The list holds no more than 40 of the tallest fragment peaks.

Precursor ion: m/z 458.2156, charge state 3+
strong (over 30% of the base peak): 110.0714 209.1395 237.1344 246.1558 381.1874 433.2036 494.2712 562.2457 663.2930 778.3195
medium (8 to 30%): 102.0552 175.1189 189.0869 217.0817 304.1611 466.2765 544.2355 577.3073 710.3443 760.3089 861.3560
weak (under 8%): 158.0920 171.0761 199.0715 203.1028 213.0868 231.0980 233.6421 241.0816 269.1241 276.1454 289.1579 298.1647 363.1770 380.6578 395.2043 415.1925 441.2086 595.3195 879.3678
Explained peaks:
175.1189 y1 +R
304.1611 y2 +E
433.2036 y3 +E
562.2457 y4 +E
663.2930 y5 +T
778.3195 y6 +D
879.3678 y7 +T
237.1344 b2 +HV
381.1874 b4 +SG
494.2712 b5 +I
595.3195 b6 +T
298.1647 b6^2+
710.3443 b7 +D
158.0920 y1-17
415.1925 y3-18
544.2355 y4-18
760.3089 y6-18
380.6578 y6-18^2+
861.3560 y7-18
363.1770 b4-18
577.3073 b6-18
289.1579 b6-18^2+
209.1395 a2
466.2765 a5
189.0869 internal TD-28
199.0715 internal TD-18
203.1028 internal TE-28
213.0868 internal TE-18
217.0817 internal TD
231.0980 internal TE
102.0552 imm(E)
110.0714 imm(H)
Top hit: HVSGITDTEEER [99%]
Modifications: none
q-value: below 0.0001
Organism: Homo sapiens
Order taken from the database: H1-V2, S3-G4

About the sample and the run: The analysed material came from Homo sapiens. Conditions of this sample: material: right atrium biopsy; clinical group: mitral valve regurgitation; fraction: 5. Protein cleavage by trypsin. Run on Q Exactive, fragmented with HCD.